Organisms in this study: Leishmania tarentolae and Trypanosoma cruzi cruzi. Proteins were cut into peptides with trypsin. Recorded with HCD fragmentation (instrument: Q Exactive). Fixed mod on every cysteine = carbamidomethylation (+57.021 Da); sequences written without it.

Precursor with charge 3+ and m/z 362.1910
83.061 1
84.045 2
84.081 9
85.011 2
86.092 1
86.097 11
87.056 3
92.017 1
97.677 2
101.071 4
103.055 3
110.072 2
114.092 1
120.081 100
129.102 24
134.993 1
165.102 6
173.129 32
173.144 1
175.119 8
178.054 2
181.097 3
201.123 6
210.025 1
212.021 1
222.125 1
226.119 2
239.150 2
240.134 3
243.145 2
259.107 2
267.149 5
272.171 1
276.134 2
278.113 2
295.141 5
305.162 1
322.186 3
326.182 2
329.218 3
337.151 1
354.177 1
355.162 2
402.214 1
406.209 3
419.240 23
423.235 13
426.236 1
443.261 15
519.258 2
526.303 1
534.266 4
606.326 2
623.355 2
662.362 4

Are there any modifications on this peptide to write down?
No modifications to list.

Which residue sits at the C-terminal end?
Residue: arginine (R).

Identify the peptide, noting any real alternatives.
FFQKDPFR (0.99)

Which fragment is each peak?
84.045 immonium Q-17; 84.081 immonium K-17; 101.071 immonium Q; 120.081 immonium F; 175.119 y1; 267.149 a2; 276.134 int FQ; 295.141 b2; 305.162 y2-17; 322.186 y2; 402.214 y3-17; 419.240 y3; 519.258 int FQKD; 534.266 y4; 662.362 y5